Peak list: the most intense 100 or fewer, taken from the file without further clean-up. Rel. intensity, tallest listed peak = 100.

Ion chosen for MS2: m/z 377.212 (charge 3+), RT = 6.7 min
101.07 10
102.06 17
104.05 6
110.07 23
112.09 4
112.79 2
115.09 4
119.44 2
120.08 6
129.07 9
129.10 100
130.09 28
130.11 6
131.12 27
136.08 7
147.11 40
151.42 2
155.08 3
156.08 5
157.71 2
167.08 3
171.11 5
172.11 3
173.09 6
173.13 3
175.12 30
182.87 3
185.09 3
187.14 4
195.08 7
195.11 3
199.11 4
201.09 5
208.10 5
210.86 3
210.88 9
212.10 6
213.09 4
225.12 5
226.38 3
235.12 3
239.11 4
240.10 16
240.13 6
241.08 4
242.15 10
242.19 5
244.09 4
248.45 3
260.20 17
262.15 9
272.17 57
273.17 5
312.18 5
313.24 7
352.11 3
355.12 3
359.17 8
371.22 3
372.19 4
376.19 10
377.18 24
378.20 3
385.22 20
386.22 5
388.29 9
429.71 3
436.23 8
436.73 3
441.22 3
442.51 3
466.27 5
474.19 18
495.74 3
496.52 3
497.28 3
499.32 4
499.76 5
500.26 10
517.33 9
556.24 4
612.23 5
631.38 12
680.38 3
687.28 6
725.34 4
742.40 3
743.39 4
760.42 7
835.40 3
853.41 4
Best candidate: LQQENEKLK
Posterior probability: 0.99
Modified residues: none | Share of listed intensity explained: 40% | Cleavages seen: 7 of 8 | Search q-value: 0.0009 | Observed mass: 1128.614 Da | Order not fixed by the main ion series: L1-Q2
Assigned peaks:
  129.10 y1-H2O
  147.11 y1
  130.09 y1-NH3
  102.06 imm E
  260.20 y2
  631.38 y5
  242.15 b2
  101.07 imm Q
  500.26 y8-NH3 2+
  388.29 y3
  517.33 y4
  436.23 y7-NH3 2+
  760.42 y6
  130.11 y1-H2O isotope
  242.19 y2-H2O
  225.12 b2-NH3
  499.76 y8-H2O 2+
  499.32 y4-H2O
  853.41 b7-NH3
  743.39 y6-NH3
  742.40 y6-H2O
  436.73 y7-NH3 2+ isotope

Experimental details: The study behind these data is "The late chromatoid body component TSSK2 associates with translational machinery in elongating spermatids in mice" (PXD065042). The material is from Mus musculus. Recorded for this sample: strain: C57BL/6; material: testis lysate; treatment: anti-TSSK2 immunoprecipitation; extract: co-immunoprecipitation on Protein G beads. Protease for the digest: trypsin. Acquisition details: instrument Q Exactive HF, fragmentation HCD.